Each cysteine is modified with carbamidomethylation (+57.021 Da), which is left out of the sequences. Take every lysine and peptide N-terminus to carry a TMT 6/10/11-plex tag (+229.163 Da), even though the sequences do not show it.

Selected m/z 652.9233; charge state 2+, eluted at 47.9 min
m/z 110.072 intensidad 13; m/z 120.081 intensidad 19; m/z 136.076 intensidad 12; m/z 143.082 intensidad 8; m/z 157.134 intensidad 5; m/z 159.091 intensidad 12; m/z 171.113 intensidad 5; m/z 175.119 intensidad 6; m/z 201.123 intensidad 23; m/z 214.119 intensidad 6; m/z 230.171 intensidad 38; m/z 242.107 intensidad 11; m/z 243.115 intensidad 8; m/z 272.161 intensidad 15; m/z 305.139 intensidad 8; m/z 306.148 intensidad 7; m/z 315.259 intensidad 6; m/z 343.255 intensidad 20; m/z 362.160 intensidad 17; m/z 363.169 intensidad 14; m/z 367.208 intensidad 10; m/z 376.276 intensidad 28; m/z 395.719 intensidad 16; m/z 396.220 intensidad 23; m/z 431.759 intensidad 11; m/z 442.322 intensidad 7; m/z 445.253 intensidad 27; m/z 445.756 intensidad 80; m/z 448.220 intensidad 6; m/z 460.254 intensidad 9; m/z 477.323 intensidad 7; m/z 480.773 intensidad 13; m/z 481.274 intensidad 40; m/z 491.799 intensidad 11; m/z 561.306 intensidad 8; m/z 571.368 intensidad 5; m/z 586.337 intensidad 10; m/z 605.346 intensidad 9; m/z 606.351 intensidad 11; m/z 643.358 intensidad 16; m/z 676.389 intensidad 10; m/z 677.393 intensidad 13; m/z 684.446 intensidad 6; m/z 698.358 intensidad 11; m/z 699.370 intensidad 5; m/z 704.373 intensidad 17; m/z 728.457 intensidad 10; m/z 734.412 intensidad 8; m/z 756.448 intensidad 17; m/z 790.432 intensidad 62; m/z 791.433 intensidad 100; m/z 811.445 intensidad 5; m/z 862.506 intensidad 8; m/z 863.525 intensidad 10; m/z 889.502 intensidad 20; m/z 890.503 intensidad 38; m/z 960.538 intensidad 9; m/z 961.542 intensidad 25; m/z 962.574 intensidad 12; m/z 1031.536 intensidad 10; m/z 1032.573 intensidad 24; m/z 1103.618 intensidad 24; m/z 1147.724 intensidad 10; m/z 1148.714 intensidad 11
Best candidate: LVCLLTK (strong)
Chemical formula: C54[13C]8H111N11[15N]2O14S; Calculated mass: 1303.8303 Da; Mass error: +1.3 ppm; Explained intensity: 11%; Bonds covered: 4 of 6; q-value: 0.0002; Protein match: Protein TANC1 (Tanc1, Q6F6B3); Neutral mass: 1303.832 Da
Ion assignments:
intact tag 230.171
a1 315.259
b1 343.255
y1 376.276
b2 442.322
y2 477.323
y5 863.525

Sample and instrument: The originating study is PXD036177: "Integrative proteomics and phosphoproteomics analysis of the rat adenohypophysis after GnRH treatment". Derived from Rattus norvegicus. Sample conditions: material: adenohypophysis; multiplexed conditions: negative control and GnRH (gonadorelin) treated. Enzyme: trypsin. Spectra were acquired by HCD fragmentation; the instrument was Q Exactive HF.